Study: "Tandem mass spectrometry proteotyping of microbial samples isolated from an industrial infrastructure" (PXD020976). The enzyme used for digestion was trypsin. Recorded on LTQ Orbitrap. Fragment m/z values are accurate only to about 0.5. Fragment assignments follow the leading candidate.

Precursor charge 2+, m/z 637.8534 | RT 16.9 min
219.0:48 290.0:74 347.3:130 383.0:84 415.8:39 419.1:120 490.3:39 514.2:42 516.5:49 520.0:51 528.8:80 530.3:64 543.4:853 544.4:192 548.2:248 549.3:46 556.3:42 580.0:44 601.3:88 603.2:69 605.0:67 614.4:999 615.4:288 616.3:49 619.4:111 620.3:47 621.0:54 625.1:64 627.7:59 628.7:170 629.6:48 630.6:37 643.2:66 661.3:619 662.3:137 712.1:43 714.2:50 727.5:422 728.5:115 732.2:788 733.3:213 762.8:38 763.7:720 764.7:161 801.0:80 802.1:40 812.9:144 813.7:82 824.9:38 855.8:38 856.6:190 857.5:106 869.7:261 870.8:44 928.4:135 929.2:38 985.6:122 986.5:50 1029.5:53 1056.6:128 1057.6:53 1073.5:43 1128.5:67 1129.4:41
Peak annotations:
y3 347.3
y5 543.4
y6 614.4
y7 727.5
y8 856.6
y9 985.6
y10 1056.6
y10²⁺ 528.8
b2 219.0
b3 290.0
b4 419.1
b5 548.2
b6 661.3
b7 732.2
b9 928.4
b10 1029.5
b11 1128.5
b5-H2O 530.3
b6-H2O 643.2
b7-H2O 714.2
parent-H2O²⁺ 628.7
y5 13C 544.4
b5 13C 549.3
y6 13C 615.4
b6 13C 662.3
y7 13C 728.5
b7 13C 733.3
y8 13C 857.5
b9 13C 929.2
y9 13C 986.5
y10 13C 1057.6
b11 13C 1129.4
Candidates:
- AFAEEIAPVTVK, probability 99%
PTMs: none
Calculated monoisotopic mass: 1273.6918 Da
Precursor error: +0.3 ppm
Intensity explained: 70%
Observed mass: 1273.692 Da
Stretches of unproven order: A1-F2, P8-V9